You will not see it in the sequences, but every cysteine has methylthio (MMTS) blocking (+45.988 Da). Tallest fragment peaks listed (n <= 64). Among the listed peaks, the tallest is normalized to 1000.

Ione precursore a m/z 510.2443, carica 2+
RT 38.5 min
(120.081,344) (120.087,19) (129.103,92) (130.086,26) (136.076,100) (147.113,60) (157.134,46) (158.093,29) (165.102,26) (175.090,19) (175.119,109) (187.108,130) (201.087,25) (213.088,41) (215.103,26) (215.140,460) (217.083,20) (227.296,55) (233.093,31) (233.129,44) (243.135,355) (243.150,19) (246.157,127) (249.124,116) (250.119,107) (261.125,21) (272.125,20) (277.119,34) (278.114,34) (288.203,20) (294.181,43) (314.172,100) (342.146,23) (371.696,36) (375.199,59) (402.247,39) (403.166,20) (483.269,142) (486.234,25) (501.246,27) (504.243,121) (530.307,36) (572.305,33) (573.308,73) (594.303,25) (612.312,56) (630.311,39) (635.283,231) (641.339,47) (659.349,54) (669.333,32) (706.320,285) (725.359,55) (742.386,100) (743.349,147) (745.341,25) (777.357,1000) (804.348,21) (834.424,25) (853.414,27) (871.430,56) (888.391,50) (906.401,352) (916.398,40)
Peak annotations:
ion	m/z
y1 +R	175.119
y2 +A	246.157
y3 +E	375.199
y4 +E	504.243
y5 +M	635.283
y6 +A	706.320
y7 +A	777.357
y8 +E	906.401
b2 +IE	243.135
b3 +A	314.172
y1-NH3	158.093
y4-H2O	486.234
y8-H2O	888.391
a2	215.140
prec-H2O++	501.246
int(EA)	201.087
int(EAA)	272.125
int(EAAM)	403.166
ID: IEAAMEEAR
Posterior probability: 99%
Mods: none
Cleavages seen: 8 of 8
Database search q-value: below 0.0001
Order not shown by the fragments: none

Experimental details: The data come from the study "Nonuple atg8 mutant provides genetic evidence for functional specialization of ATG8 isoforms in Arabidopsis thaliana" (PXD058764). The biological source of the sample is Arabidopsis thaliana. Protease for the digest: trypsin. Acquired on Orbitrap Exploris 480 with HCD.